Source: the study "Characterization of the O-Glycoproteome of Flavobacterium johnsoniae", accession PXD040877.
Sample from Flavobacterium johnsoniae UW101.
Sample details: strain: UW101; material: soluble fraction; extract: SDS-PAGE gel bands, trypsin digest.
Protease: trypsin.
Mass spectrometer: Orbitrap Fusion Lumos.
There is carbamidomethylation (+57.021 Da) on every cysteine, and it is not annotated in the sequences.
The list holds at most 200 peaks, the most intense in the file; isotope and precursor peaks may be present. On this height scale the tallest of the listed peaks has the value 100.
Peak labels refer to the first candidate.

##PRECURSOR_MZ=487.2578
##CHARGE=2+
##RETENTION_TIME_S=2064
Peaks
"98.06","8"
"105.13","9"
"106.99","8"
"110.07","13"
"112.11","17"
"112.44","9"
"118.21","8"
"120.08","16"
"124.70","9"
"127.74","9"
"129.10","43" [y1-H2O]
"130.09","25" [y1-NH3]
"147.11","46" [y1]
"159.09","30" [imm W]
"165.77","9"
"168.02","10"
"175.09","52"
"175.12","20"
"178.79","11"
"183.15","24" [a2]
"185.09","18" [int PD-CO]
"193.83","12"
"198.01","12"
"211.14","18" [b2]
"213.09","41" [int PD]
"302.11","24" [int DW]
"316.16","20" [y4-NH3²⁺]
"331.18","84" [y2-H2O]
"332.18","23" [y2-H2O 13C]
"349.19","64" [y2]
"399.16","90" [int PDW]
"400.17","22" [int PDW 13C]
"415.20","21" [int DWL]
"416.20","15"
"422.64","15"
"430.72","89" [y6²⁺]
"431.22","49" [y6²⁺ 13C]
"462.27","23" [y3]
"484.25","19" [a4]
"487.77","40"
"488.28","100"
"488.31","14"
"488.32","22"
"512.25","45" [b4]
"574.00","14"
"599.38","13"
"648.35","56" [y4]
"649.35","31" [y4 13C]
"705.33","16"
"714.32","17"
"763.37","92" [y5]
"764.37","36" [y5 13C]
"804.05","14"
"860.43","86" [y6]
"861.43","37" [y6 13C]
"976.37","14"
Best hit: LPDWLW(ox)K
Confidence in the match: 0.90
Lower-ranked matches: -
PTMs: oxidation on W6; Elemental formula: C49H68N10O11; Calculated monoisotopic mass: 972.5069 Da; Precursor mass error: -6.0 ppm; Matched intensity: 69%; Bond coverage: 6 of 6; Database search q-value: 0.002; Protein: Arginase/agmatinase/formiminoglutamase (Fjoh_4687, A5FAT5); Species: Flavobacterium johnsoniae; Precursor neutral mass: 972.501 Da; Order not fixed by the main ion series: none